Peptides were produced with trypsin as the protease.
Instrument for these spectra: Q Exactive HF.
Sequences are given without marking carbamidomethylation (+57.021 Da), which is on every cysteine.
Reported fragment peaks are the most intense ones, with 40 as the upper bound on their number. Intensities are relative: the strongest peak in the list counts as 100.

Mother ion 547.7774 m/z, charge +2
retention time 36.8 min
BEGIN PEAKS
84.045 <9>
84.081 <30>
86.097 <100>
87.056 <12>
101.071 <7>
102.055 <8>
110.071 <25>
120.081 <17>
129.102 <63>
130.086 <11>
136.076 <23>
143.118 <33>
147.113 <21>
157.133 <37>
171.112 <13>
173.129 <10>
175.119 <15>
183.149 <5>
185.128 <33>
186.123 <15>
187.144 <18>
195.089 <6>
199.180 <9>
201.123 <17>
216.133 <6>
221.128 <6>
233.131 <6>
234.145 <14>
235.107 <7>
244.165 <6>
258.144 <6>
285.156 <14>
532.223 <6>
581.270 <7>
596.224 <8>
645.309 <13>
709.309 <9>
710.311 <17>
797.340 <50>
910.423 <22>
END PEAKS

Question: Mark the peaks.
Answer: 175.119 [y1 +R] | 581.270 [y4 +ENY] | 710.311 [y5 +E] | 797.340 [y6 +S] | 910.423 [y7 +I] | 185.128 [b2 +AL] | 157.133 [a2] | 173.129 [IS-CO internal] | 201.123 [IS internal] | 84.045 [imm(E-H2O)] | 86.097 [imm(L/I)] | 87.056 [imm(N)] | 102.055 [imm(E)] | 136.076 [imm(Y)]

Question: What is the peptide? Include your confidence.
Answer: ALISEENYR (99%)

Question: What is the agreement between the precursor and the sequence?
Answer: Calculated m/z 547.7775 implies an error of -0.1 ppm.